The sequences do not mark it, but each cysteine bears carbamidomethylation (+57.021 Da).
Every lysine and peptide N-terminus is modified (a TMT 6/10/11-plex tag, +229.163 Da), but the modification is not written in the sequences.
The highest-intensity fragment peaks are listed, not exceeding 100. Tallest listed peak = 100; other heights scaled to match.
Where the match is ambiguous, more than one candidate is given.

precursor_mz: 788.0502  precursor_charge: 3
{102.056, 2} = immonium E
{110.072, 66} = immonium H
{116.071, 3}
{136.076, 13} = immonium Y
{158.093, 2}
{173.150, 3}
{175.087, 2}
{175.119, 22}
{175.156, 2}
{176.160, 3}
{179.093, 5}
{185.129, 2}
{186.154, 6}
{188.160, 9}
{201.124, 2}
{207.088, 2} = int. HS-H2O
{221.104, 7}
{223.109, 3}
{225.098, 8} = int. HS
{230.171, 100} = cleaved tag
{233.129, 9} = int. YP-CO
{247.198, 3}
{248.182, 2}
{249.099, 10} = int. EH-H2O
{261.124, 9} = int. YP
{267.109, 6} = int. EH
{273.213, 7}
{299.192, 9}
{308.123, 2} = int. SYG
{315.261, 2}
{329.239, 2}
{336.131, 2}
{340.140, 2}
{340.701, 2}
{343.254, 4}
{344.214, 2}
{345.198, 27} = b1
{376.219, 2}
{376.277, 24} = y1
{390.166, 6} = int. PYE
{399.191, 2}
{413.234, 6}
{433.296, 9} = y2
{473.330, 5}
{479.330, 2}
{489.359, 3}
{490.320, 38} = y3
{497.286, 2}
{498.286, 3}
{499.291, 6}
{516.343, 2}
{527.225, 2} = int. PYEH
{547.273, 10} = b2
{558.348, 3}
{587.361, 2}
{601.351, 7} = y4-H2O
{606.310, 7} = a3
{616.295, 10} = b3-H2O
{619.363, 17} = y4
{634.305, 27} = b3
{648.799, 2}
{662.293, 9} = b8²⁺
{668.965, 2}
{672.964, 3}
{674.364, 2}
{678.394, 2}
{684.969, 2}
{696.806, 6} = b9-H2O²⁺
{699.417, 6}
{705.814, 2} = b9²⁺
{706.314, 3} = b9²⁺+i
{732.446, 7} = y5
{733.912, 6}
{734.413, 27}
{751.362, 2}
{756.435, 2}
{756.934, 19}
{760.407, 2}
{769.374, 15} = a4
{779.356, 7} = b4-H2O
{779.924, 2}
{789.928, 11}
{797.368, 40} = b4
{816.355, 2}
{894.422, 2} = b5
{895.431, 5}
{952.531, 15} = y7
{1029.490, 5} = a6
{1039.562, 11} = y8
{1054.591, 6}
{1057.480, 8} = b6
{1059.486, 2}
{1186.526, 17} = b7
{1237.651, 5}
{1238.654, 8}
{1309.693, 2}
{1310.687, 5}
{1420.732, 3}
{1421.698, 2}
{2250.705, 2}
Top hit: DW[Oxidation]SYPYEHSYGLEGGK
Confidence: 0.90
Modifications: oxidation on W2; Chemical formula: C103[13C]8H154N22[15N]2O33; Protein's organism: Mus musculus; Observed mass: 2361.129 Da

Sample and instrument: The material is from Mus musculus. The sample: strain: C57BL/6 background; material: tibialis anterior muscle; health: mixed: healthy and Duchenne muscular dystrophy models; time: 16 weeks of age; multiplexed genotypes: wild type, mdx, mdx52 (3 mice each); fraction: IEF fraction 54. Digestion: trypsin. Spectra were acquired by HCD fragmentation; the instrument was Q Exactive.